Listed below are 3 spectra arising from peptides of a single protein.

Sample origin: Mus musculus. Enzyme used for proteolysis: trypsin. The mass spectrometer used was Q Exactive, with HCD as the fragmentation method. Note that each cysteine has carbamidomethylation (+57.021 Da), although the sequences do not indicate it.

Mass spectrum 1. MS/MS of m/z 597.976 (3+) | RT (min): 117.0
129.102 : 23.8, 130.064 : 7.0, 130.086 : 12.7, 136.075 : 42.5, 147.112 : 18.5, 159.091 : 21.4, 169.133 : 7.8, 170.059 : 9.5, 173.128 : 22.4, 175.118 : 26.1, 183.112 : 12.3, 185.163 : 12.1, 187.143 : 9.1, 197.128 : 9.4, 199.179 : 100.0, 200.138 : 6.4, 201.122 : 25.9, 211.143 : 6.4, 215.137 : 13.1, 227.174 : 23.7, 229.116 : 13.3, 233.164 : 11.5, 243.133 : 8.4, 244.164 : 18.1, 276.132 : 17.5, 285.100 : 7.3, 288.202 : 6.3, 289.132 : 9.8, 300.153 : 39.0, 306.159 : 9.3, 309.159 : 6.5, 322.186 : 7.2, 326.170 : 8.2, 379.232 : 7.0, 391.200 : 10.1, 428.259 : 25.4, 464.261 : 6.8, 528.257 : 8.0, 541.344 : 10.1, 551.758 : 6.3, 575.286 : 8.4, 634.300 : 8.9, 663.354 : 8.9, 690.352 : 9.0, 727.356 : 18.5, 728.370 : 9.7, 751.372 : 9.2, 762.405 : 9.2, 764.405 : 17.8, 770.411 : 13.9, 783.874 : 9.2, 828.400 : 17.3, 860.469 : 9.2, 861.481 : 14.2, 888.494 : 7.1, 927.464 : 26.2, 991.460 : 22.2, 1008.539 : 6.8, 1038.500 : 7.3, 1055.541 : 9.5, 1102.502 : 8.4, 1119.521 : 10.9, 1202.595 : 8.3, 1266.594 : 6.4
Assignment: IIADIFQYTAQHM[Oxidation]PK
Probability correct: 99%
Competing matches: none
Fragment assignments: 147.112 y(1), 244.164 y(2), 391.200 y(3), 528.257 y(4), 727.356 y(6), 828.400 y(7), 991.460 y(8), 1119.521 y(9), 1266.594 y(10), 227.174 b(2), 129.102 y(1)-18, 130.086 y(1)-17, 464.261 y(4)-64, 663.354 y(6)-64, 764.405 y(7)-64, 927.464 y(8)-64, 1102.502 y(9)-17, 551.758 y(9)-17^2, 1202.595 y(10)-64, 199.179 a(2), 300.153 int. IAD, 136.075 Y immonium

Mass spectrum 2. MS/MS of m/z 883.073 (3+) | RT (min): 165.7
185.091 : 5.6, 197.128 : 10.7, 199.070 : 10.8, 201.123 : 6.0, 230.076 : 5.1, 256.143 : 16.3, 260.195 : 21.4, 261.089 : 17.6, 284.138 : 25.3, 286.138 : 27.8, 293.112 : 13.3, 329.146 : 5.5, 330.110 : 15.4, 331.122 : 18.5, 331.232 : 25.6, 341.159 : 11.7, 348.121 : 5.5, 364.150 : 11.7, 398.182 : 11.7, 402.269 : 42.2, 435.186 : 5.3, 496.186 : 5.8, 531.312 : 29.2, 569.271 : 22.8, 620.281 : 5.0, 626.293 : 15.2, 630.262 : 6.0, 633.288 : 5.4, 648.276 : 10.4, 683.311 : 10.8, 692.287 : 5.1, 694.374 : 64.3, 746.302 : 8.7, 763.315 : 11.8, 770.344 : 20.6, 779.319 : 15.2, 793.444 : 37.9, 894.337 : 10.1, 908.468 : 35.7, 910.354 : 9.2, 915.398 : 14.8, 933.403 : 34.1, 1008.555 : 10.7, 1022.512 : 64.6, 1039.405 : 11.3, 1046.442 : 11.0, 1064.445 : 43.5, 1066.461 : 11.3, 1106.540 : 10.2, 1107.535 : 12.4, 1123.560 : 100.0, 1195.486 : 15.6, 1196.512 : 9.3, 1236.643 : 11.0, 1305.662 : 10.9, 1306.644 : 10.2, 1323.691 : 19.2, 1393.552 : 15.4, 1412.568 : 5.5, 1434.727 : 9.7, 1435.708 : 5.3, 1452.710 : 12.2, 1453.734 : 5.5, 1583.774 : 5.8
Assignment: VADPWGGSYMMESLTNDVYEAALK
Probability correct: 99%
Competing matches: none
Fragment assignments: 260.195 y(2), 331.232 y(3), 402.269 y(4), 531.312 y(5), 694.374 y(6), 793.444 y(7), 908.468 y(8), 1022.512 y(9), 1123.560 y(10), 1236.643 y(11), 1452.710 y(13), 1583.774 y(14), 286.138 b(3), 569.271 b(5), 626.293 b(6), 683.311 b(7), 770.344 b(8), 933.403 b(9), 1064.445 b(10), 1195.486 b(11), 1106.540 y(10)-17, 1305.662 y(12)-18, 1306.644 y(12)-17, 915.398 b(9)-18, 1046.442 b(10)-18, 1393.552 b(13)-18, 201.123 int. SL, 230.076 int. ND, 256.143 int. PW-28, 261.089 int. ME, 284.138 int. PW, 293.112 int. YE, 329.146 int. NDV, 330.110 int. MES-18, 331.122 int. TND, 341.159 int. PWG, 348.121 int. MES, 364.150 int. YEA, 398.182 int. PWGG, 435.186 int. YEAA, 648.276 int. PWGGSY, 1107.535 y(10)-17 M+1

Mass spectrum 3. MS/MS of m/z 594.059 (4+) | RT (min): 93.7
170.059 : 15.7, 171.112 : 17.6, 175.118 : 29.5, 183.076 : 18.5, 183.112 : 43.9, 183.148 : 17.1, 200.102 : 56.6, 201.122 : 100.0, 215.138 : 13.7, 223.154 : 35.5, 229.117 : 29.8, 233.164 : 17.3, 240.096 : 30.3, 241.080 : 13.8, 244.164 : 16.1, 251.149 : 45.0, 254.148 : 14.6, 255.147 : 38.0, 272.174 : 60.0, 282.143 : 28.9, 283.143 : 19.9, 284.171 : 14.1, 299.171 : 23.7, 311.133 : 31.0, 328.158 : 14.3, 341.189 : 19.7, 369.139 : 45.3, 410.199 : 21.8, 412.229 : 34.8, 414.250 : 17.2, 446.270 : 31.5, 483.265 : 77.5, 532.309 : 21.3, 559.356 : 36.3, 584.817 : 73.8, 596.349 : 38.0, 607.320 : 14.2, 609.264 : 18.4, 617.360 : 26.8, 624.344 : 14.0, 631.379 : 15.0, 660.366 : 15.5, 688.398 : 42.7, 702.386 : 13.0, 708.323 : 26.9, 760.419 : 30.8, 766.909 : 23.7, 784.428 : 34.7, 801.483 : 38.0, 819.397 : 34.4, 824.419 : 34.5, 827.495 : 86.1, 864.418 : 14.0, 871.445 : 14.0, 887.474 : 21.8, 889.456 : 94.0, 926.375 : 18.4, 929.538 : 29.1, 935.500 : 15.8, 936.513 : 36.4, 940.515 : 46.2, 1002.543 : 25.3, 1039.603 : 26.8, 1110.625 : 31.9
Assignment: EVAQQAVDADVHAVGVSTLAAGHK
Probability correct: 99%
Competing matches: none
Fragment assignments: 284.171 y(2), 341.189 y(3), 412.229 y(4), 483.265 y(5), 596.349 y(6), 784.428 y(8), 940.515 y(10), 1110.625 y(12), 624.344 y(13)^2, 766.909 y(16)^2, 824.419 y(17)^2, 229.117 b(2), 282.143 b(3)-18, 410.199 b(4)-18, 201.122 a(2), 200.102 int. AAG, 299.171 int. VAQ, 328.158 int. AQQ
Looks chimeric with: HLEINPDHPIVETLR, 3+, precursor 594.99. Ions: 175.118 y(1), 251.149 b(2), 607.320 b(5), 617.360 y(5), 819.397 b(7), 827.495 y(7)

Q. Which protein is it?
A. Methylmalonyl-CoA mutase, mitochondrial (Mmut, P16332).

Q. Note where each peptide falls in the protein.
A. IIADIFQYTAQHMPK (239-253), VADPWGGSYMMESLTNDVYEAALK (419-442), EVAQQAVDADVHAVGVSTLAAGHK (654-677).

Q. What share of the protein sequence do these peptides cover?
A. Together they cover 63 out of 748 residues (8%).